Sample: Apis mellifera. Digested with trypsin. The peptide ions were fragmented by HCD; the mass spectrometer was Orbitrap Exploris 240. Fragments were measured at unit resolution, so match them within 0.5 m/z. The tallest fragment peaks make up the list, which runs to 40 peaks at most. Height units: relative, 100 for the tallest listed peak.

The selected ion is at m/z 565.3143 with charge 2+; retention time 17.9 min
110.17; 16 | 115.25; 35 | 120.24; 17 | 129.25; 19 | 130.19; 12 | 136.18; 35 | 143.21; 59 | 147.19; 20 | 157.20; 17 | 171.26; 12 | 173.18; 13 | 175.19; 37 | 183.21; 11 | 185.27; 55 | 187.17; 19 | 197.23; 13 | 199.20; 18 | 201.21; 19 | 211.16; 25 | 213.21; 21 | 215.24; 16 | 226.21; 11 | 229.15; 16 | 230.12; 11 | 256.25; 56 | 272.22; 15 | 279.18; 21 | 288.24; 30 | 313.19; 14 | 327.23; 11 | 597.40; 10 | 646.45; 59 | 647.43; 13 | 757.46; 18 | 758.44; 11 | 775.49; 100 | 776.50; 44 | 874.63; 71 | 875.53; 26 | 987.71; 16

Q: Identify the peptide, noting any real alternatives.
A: AALVETQELR
Posterior probability: 99%

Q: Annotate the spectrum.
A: 115.25 (a2), 143.21 (b2), 157.20 (y1-18), 175.19 (y1), 256.25 (b3), 288.24 (y2), 327.23 (a4), 646.45 (y5), 647.43 (y5+i), 757.46 (y6-18), 775.49 (y6), 776.50 (y6+i), 874.63 (y7), 875.53 (y7+i), 987.71 (y8)

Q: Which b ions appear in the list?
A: b2 and b3.

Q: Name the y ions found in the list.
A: y1, y2, y5, y6, y7 and y8.

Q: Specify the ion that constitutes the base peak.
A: m/z 775.49 is assigned as y6, that is, the last 6 residues (ETQELR), charge 1+.

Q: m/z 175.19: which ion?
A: The annotation at m/z 175.19 is y1, which stands for the last residue (R), charge 1+.